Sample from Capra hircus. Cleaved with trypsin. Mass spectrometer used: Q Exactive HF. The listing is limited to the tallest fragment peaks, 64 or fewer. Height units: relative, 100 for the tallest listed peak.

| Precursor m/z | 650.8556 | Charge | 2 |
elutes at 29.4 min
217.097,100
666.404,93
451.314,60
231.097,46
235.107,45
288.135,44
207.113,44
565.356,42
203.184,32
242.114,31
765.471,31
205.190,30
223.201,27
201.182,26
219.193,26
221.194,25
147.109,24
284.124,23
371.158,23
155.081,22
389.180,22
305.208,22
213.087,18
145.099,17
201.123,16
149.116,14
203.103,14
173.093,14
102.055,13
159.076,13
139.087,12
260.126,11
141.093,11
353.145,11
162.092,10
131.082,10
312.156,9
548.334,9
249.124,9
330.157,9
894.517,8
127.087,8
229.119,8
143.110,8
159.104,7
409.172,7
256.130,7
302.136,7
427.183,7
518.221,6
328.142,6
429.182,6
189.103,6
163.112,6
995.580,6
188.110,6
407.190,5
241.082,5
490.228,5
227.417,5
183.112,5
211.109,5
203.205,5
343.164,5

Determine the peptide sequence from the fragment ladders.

The precursor at m/z 650.8556, charge 2+, has a neutral mass of 1299.697 Da.

y series, read from the C-terminus, beginning at water plus a proton (19.018):
y1 451.314: +432.296 = K(+304.21)
y2 565.356: +114.042 = N
y3 666.404: +101.048 = T
y4 765.471: +99.067 = V
y5 894.517: +129.046 = E
y6 995.580: +101.063 = T
Intact peptide (MH+) less the final y ion: 305.12 = unidentified residues

From the N-terminus, the b series, with one proton (1.007) as its origin:
b2 235.107: +234.100 = a gap, perhaps A + Y, or F + S, or H + P
b4 407.190: +172.083 = a gap, perhaps A + T

b 235.107 plus y 995.580 differs from the neutral mass plus two protons by 71.02 = A

That gives [234.100 Da]ATEVTNK(itraq8); these steps do not settle the rest.

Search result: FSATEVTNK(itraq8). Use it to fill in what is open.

- FS: calculated 234.100, observed 234.100
Whole peptide: calculated 1299.698 Da, measured 1299.697.

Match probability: 99%
Explained peaks:
imm(E) 102.055
internal-SA-28 131.082
internal-AT-18 155.081
internal-SA 159.076
internal-AT 173.093
internal-VT-18 183.112
internal-VT 201.123
internal-TE-28 203.103
a(2) 207.113
internal-TE-18 213.087
b(2)-18 217.097
internal-EV 229.119
internal-TE 231.097
b(2) 235.107
internal-ATE-18 284.124
b(3)-18 288.135
internal-ATE 302.136
cleaved tag 305.208
b(4)-18 389.180
b(4) 407.190
y(1) 451.314
b(5)-18 518.221
y(2)-17 548.334
y(2) 565.356
y(3) 666.404
y(4) 765.471
y(5) 894.517
y(6) 995.580